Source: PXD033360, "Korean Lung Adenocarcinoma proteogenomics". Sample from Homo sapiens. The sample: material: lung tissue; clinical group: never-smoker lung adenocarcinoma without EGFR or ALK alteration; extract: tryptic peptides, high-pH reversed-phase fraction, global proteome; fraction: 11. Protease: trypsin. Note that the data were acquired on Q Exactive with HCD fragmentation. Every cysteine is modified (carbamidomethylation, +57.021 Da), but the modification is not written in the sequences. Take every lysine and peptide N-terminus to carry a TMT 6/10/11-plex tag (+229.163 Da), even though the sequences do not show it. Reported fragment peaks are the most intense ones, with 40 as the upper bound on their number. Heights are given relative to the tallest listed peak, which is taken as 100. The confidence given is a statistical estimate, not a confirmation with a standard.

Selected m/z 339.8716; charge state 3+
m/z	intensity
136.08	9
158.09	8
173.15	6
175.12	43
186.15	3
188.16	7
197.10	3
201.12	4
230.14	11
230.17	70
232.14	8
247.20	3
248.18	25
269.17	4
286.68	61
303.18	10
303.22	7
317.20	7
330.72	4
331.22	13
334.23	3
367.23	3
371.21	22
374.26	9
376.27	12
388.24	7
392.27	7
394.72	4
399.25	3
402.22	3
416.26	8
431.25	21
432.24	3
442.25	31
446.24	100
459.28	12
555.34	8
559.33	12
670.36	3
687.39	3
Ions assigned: y1+ +R = 175.12, y3+ +GR = 388.24, y4+ +A = 459.28, y4++ = 230.14, y5++ +L = 286.68, b1+ +T = 331.22, b2+ +D = 446.24, b3+ +L = 559.33, b5+ +AG = 687.39, y1-NH3+ = 158.09, y3-NH3+ = 371.21, y4-NH3+ = 442.25, y5-NH3+ = 555.34, y6-NH3+ = 670.36, a1+ = 303.22, intact tag = 230.17
Proposed sequence: TDLAGRR
Posterior probability: 0.99
Modifications: only the fixed ones
Precursor error: -0.0 ppm
Bond coverage: 6 of 6
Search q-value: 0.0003
Protein match: Intraflagellar transport protein 27 homolog (IFT27, Q9BW83)
Residues: 125-131
Measured neutral mass: 1016.593 Da